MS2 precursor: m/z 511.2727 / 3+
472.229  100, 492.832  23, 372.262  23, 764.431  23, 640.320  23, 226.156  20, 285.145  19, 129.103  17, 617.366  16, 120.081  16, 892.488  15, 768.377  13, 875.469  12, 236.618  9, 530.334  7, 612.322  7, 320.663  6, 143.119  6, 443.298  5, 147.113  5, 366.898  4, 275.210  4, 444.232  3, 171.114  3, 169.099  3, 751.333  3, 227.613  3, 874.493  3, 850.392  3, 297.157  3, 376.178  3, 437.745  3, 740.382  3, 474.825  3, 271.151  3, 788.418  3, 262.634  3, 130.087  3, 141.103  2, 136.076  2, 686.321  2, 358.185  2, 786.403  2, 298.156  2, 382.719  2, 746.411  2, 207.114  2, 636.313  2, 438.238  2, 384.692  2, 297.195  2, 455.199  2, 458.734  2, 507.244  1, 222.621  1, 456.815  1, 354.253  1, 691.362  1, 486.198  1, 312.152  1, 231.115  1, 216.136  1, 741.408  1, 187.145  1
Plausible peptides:
1) RNSNPAQFSSAPKK - 99%
Modified residues: none | Chemical formula: C65H106N22O21 | Calculated mass: 1530.7903 Da | Share of listed intensity explained: 82% | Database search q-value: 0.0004 | Measured neutral mass: 1530.796 Da
Marked peaks: immonium F at 120.081; y1-H2O at 129.103; y1-NH3 at 130.087; int. PA-CO at 141.103; y1 at 147.113; int. PA at 169.099; int. PK at 226.156; b4-H2O^2+ at 227.613; b4^2+ at 236.618; b2 at 271.151; y2 at 275.210; b5^2+ at 285.145; int. PAQ at 297.157; int. APK at 297.195; b6-NH3^2+ at 312.152; b6^2+ at 320.663; y3-H2O at 354.253; b3 at 358.185; y3 at 372.262; b7-NH3^2+ at 376.178; y7^2+ at 382.719; b7^2+ at 384.692; y8-H2O^2+ at 437.745; y8-NH3^2+ at 438.238; y4 at 443.298; a4 at 444.232; b4-NH3 at 455.199; b4 at 472.229; y5 at 530.334; a6 at 612.322; y6 at 617.366; b6 at 640.320; a7 at 740.382; y7 at 764.431; b7 at 768.377; y8-NH3 at 875.469; y8 at 892.488

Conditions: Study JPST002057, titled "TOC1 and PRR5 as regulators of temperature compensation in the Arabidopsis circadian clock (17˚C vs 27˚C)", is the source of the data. The sample originates from Arabidopsis thaliana. The study asks how the Arabidopsis circadian clock keeps a near-24 h period across ambient temperatures, focusing on the clock repressors TOC1 and PRR5 and their temperature-dependent ubiquitination and degradation by the E3 ligase LKP2. The peptides come from proteins digested with trypsin. Mass spectrometer Orbitrap Exploris 480, fragmentation HCD.